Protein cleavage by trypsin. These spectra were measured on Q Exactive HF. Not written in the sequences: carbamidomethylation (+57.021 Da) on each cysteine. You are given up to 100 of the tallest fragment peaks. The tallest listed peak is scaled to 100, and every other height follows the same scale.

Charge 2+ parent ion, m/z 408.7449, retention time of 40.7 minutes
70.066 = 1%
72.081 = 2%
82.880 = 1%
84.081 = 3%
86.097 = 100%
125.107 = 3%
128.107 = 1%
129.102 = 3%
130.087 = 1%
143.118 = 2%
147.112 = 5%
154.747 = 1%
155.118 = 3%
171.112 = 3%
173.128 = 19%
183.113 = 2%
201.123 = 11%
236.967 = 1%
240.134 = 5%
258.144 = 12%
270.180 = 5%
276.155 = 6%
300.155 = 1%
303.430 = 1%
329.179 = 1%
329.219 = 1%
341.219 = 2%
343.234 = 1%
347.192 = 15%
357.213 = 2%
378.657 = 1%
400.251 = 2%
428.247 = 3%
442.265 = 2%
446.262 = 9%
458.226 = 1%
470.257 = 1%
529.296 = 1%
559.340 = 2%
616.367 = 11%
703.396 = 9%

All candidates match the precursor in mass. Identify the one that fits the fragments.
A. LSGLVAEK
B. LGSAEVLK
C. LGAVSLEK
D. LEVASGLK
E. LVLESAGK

A, i.e. LSGLVAEK.

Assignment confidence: very strong
Annotation: 147.112: y1+ +K, 276.155: y2+ +E, 347.192: y3+ +A, 446.262: y4+ +V, 559.340: y5+ +L, 616.367: y6+ +G, 703.396: y7+ +S, 201.123: b2+ +LS, 258.144: b3+ +G, 129.102: y1-H2O+, 130.087: y1-NH3+, 329.179: y3-H2O+, 428.247: y4-H2O+, 183.113: b2-H2O+, 240.134: b3-H2O+, 173.128: a2+, 143.118: internal GL-CO, 171.112: internal GL, 270.180: internal GLV, 300.155: internal VAE, 341.219: internal GLVA, 357.213: internal SGLV, 72.081: imm. V, 84.081: imm. K-NH3, 86.097: imm. L/I